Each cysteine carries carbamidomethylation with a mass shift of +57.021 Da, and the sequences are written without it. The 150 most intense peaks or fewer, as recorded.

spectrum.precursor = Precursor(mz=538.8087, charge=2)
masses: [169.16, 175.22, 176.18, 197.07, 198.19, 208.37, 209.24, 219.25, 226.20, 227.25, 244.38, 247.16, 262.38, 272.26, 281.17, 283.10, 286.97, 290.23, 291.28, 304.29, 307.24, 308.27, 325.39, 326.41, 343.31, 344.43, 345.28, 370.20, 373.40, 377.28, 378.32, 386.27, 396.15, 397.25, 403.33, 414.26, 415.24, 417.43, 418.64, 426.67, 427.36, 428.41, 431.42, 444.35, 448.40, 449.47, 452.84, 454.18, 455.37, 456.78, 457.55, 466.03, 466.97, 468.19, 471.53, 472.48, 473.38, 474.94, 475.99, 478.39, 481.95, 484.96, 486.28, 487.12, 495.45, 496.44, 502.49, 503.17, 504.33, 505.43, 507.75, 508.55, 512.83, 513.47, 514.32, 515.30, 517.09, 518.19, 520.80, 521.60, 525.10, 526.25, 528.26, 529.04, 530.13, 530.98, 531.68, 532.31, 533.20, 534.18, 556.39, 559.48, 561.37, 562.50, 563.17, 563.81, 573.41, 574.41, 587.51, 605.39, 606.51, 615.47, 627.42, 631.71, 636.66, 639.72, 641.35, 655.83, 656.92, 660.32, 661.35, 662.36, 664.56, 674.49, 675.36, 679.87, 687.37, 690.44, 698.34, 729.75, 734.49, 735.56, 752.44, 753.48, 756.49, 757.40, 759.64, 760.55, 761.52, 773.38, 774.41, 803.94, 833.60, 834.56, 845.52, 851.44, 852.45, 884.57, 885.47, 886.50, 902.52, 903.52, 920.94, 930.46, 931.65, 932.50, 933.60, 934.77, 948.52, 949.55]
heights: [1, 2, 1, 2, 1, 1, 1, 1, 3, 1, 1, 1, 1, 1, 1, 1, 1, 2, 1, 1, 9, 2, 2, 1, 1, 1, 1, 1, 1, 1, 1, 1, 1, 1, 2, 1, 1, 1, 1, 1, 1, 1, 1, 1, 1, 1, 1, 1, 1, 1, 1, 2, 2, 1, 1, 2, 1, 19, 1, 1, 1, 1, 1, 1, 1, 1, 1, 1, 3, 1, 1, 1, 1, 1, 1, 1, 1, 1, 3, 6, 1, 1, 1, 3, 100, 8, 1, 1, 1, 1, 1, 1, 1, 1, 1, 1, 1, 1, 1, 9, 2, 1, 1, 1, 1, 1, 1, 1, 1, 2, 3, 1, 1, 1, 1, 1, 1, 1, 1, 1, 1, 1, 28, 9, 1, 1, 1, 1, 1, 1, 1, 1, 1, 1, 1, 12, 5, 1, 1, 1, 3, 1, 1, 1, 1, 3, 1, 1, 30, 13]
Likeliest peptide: KPVFTTVER
ID confidence: 99%
Chemical formula: C49H81N13O14; Error: +0.2 ppm; Share of listed intensity explained: 73%; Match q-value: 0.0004; Neutral mass: 1075.603 Da
Fragment ions:
175.22: y1
504.33: y4
605.39: y5
752.44: y6
851.44: y7
948.52: y8
474.94: y8^2
226.20: b2
472.48: b4
902.52: b8
307.24: b3-H2O
530.13: parent-H2O^2
473.38: b4+i
505.43: y4+i
606.51: y5+i
753.48: y6+i
852.45: y7+i
903.52: b8+i
949.55: y8+i

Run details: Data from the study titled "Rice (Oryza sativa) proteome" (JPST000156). Species of origin: Oryza sativa. Conditions of this sample: material: undifferentiated cultured cells; extract: tryptic digest. The digest was prepared with trypsin. The measurements were made on LTQ Orbitrap. Fragments were measured at unit resolution, so match them within 0.5 m/z.